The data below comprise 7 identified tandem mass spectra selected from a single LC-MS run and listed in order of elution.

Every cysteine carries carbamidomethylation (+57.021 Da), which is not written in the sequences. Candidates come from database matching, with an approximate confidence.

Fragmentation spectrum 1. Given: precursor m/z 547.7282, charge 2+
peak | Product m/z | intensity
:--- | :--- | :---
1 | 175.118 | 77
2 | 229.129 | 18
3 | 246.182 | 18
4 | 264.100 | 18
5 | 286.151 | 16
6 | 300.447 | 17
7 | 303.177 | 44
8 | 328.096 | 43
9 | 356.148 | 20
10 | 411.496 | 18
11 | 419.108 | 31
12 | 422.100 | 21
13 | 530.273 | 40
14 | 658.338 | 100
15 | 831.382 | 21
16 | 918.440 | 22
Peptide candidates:
#1 ECM[+15.9949]PEEGVK - 90%
Modified residues: oxidation on M3
Explained intensity: 32%
Bond coverage: 2 of 8
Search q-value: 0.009
Protein: Lon protease (lon, O66605)
Residues: 273-281
Species: Aquifex aeolicus
Order not fixed by the main ion series: E1-M3, P4-G7, V8-K9
Annotation:
m/z 246.18: y2
m/z 658.34: y6
m/z 419.11: b3-H2O
m/z 356.15: int(PEE)

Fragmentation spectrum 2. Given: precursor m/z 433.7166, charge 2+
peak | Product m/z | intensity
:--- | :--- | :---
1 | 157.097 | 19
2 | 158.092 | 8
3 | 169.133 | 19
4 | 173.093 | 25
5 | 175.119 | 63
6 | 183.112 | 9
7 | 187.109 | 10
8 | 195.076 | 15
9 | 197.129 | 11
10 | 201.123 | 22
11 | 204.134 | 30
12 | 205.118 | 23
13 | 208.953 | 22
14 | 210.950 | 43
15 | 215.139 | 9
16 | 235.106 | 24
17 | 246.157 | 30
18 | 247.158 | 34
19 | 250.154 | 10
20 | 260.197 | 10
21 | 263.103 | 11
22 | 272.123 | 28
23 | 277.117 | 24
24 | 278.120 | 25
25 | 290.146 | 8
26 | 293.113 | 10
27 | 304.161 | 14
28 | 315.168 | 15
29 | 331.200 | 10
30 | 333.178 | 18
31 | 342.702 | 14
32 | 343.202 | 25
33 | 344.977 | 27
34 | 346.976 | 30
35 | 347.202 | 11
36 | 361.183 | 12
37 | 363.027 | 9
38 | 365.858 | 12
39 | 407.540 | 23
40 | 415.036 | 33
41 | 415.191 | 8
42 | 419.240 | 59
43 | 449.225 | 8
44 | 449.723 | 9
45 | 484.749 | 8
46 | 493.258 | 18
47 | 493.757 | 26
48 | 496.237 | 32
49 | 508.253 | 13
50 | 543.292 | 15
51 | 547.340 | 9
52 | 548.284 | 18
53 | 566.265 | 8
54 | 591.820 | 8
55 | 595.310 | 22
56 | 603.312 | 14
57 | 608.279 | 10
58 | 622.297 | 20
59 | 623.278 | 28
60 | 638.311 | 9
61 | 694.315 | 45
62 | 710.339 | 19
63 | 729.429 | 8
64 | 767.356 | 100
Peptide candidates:
#1 VGDVYEGK - 99%
Modified residues: none
Explained intensity: 22%
Bond coverage: 6 of 7
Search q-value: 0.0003
Protein: Polyribonucleotide nucleotidyltransferase (pnp, O66593)
Residues: 706-713
Species: Aquifex aeolicus
Order not fixed by the main ion series: G7-K8
Annotation:
m/z 204.13: y2
m/z 333.18: y3
m/z 496.24: y4
m/z 595.31: y5
m/z 710.34: y6
m/z 767.36: y7
m/z 157.10: b2
m/z 272.12: b3
m/z 187.11: y2-NH3
m/z 315.17: y3-H2O

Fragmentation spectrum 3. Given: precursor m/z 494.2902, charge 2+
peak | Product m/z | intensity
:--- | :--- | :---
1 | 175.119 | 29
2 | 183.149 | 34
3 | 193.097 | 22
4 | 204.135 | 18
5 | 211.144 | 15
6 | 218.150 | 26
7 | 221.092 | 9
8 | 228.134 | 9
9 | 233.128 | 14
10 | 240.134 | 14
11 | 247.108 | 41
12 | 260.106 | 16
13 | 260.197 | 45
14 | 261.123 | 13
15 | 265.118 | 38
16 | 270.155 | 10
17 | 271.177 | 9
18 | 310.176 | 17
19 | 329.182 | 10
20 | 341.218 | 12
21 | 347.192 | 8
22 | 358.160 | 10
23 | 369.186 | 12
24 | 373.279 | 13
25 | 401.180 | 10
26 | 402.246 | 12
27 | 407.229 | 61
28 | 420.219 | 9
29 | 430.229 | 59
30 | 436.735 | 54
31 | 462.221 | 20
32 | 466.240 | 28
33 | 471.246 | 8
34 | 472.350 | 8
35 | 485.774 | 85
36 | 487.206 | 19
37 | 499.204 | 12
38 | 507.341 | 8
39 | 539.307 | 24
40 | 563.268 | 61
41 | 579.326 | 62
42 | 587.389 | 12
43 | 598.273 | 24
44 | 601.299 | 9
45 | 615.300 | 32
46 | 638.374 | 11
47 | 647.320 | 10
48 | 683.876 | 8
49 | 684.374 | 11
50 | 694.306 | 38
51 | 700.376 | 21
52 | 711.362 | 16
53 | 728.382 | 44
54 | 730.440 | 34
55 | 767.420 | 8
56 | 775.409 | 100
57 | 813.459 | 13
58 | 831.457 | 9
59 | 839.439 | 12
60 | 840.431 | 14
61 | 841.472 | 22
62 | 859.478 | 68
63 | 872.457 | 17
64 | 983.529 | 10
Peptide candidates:
#1 KEEEVILK - 99%
Modified residues: none
Explained intensity: 30%
Bond coverage: 6 of 7
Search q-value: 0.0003
Protein: Outer membrane efflux protein (aq_699, O66918)
Residues: 140-147
Species: Aquifex aeolicus
Order not fixed by the main ion series: none
Annotation:
m/z 260.20: y2
m/z 373.28: y3
m/z 472.35: y4
m/z 730.44: y6
m/z 859.48: y7
m/z 615.30: b5
m/z 728.38: b6
m/z 841.47: b7
m/z 240.13: b2-H2O
m/z 499.20: b4-NH3
m/z 598.27: b5-NH3
m/z 711.36: b6-NH3
m/z 485.77: parent-NH3++
m/z 358.16: int(EEV)
m/z 471.25: int(EEVI)
m/z 487.21: int(EEEV)
Another precursor seems to contribute: LPPRDPYK, 2+, precursor 493.28. Ions: b2 211.14, y2 310.18, y3 407.23, b5 579.33, y6 775.41, b7 839.44

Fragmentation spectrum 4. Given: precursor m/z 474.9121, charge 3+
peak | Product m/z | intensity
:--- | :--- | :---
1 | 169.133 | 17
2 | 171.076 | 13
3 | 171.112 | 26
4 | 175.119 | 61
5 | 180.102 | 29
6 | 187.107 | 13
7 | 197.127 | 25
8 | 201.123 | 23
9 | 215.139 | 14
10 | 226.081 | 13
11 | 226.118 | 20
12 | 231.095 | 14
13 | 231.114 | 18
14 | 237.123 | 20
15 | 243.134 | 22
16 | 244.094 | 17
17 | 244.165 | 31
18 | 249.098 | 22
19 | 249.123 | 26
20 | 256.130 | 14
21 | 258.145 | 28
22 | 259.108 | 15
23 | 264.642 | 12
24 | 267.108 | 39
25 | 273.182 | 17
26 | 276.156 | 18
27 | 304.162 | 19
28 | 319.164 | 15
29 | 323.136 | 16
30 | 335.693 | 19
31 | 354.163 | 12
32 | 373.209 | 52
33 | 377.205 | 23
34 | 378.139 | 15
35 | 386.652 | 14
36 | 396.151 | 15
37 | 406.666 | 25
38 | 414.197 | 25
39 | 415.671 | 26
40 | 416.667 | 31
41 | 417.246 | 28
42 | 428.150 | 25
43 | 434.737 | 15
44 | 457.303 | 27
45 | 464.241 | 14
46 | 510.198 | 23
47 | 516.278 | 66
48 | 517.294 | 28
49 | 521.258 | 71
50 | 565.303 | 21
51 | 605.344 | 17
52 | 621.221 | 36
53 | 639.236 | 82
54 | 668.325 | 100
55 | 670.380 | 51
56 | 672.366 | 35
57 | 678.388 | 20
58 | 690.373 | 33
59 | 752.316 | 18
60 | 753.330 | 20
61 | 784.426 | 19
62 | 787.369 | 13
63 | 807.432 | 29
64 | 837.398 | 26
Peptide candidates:
#1 VAENPQNPVTPEK - 90%
Modified residues: none
Explained intensity: 15%
Bond coverage: 6 of 12
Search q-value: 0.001
Protein: Cytochrome c peroxidase (cpx, O66533)
Residues: 40-52
Species: Aquifex aeolicus
Order not fixed by the main ion series: V1-A2, E3-N4, P5-Q6, P8-T10, E12-K13
Annotation:
m/z 276.16: y2
m/z 373.21: y3
m/z 187.11: y3++
m/z 670.38: y6
m/z 335.69: y6++
m/z 784.43: y7
m/z 171.11: b2
m/z 414.20: b4
m/z 258.15: y2-H2O
Another precursor seems to contribute: EHENEIFGSTEK, 3+, precursor 473.88. Ions: b2 267.11, y3 377.21, b3 396.15, b4 510.20, y5 521.26, b5 639.24, y6 668.33, b6 752.32

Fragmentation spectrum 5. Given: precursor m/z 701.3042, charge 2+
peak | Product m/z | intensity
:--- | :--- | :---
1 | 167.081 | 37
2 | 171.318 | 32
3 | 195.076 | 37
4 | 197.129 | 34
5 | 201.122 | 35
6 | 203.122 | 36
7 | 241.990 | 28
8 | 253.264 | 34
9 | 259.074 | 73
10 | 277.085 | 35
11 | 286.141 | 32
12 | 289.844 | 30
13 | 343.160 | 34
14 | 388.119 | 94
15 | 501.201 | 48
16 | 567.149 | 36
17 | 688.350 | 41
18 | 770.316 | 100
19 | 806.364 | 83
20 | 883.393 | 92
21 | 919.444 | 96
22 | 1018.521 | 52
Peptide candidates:
#1 EM[+15.9949]ELLNDYCAK - 90%
Modified residues: oxidation on M2
Explained intensity: 46%
Bond coverage: 3 of 10
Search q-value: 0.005
Protein: Uncharacterized protein aq_1545 (aq_1545, O67499)
Residues: 32-42
Species: Aquifex aeolicus
Order not fixed by the main ion series: E1-M2, E3-L4, N6-K11
Annotation:
m/z 770.32: y6
m/z 883.39: y7
m/z 277.09: b2
m/z 201.12: y2-NH3
m/z 259.07: b2-H2O
m/z 388.12: b3-H2O
m/z 501.20: b4-H2O
m/z 343.16: int(LND)

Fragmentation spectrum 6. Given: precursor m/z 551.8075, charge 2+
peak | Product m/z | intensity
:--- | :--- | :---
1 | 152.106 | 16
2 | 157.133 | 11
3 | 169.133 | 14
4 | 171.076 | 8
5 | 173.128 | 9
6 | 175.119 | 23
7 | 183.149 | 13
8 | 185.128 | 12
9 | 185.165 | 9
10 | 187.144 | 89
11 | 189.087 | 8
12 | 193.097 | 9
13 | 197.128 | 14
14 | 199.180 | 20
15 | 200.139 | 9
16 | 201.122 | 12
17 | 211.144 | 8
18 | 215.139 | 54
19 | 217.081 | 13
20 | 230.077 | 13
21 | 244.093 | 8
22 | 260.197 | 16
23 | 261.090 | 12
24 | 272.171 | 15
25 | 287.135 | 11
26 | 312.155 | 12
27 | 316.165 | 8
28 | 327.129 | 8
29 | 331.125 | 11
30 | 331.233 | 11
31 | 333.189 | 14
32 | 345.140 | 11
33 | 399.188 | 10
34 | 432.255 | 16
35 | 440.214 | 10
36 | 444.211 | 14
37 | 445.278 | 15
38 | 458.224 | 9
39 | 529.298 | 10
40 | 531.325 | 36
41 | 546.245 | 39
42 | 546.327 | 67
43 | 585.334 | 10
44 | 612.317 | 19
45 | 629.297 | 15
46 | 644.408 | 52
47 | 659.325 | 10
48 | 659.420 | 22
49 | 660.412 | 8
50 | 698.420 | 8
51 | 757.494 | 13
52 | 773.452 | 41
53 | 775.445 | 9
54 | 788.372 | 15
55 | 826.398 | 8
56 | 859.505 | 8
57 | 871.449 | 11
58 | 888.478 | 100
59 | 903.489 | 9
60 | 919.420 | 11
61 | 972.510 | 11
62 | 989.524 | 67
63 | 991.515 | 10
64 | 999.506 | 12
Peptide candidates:
#1 LTDNITNALK - 99%
Modified residues: none
Explained intensity: 52%
Bond coverage: 8 of 9
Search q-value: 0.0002
Protein: Uncharacterized protein aq_1873 (aq_1873, O67720)
Residues: 161-170
Species: Aquifex aeolicus
Order not fixed by the main ion series: L9-K10
Annotation:
m/z 260.20: y2
m/z 331.23: y3
m/z 445.28: y4
m/z 546.33: y5
m/z 773.45: y7
m/z 888.48: y8
m/z 989.52: y9
m/z 215.14: b2
m/z 444.21: b4
m/z 529.30: y5-NH3
m/z 871.45: y8-NH3
m/z 972.51: y9-NH3
m/z 197.13: b2-H2O
m/z 312.16: b3-H2O
m/z 826.40: b8-NH3
m/z 187.14: a2
m/z 157.13: int(AL-CO)
m/z 185.13: int(AL)
m/z 189.09: int(TD-CO)
m/z 217.08: int(TD)
m/z 230.08: int(DN)
m/z 287.14: int(TNA)
m/z 331.13: int(TDN)

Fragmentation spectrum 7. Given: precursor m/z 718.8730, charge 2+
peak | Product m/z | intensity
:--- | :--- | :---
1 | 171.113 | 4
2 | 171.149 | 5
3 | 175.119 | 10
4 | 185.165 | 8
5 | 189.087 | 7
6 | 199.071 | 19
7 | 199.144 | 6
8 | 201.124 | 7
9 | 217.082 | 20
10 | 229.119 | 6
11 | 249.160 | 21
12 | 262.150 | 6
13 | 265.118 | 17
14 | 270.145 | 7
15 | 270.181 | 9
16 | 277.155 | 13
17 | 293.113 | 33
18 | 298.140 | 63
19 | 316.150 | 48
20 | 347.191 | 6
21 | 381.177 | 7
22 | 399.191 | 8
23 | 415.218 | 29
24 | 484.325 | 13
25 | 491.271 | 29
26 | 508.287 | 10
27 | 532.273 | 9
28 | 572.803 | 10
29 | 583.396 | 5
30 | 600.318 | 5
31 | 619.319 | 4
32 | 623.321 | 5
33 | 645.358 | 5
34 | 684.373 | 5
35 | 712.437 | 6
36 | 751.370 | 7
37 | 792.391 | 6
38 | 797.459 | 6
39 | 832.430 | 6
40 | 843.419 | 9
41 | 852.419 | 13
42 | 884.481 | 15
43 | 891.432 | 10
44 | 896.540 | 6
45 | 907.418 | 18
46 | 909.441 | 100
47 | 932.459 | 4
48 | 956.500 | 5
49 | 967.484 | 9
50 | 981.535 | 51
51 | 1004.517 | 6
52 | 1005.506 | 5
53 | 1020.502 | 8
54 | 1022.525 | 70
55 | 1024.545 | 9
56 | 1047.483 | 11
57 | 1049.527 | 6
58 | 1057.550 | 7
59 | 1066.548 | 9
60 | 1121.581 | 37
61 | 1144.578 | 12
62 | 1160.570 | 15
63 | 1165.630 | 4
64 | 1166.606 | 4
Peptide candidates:
#1 DTVVIGTQDFVSR - 99%
Modified residues: none
Explained intensity: 48%
Bond coverage: 9 of 12
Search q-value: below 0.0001
Protein: Cyclic di-GMP-binding protein (aq_1400, O67400)
Residues: 206-218
Species: Aquifex aeolicus
Order not fixed by the main ion series: D1-T2, Q8-D9, F10-V11
Annotation:
m/z 175.12: y1
m/z 262.15: y2
m/z 508.29: y4
m/z 751.37: y6
m/z 852.42: y7
m/z 909.44: y8
m/z 1022.53: y9
m/z 217.08: b2
m/z 316.15: b3
m/z 415.22: b4
m/z 891.43: y8-H2O
m/z 1004.52: y9-H2O
m/z 1005.51: y9-NH3
m/z 199.07: b2-H2O
m/z 298.14: b3-H2O
m/z 189.09: a2
m/z 171.11: int(IG)
m/z 171.15: int(VV-CO)
m/z 199.14: int(VV)
m/z 201.12: int(TV)
m/z 270.18: int(VIG)
Another precursor seems to contribute: YEYPGDEVPVIR, 2+, precursor 718.86. Ions: b2 293.11, y4 484.33, y5 583.40, y6 712.44, y8 884.48, y9 981.54

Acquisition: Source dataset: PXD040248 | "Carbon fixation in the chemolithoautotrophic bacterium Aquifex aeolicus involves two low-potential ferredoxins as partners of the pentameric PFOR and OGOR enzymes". Organism(s): Aquifex aeolicus. Sample details: strain: VF5; material: cells; medium: SME mineral medium with thiosulfate under H2/CO2; time: late exponential phase; extract: total protein extract (5% SDS), S-Trap digestion. The sample was digested using trypsin. Instrument: Q Exactive; fragmentation: HCD.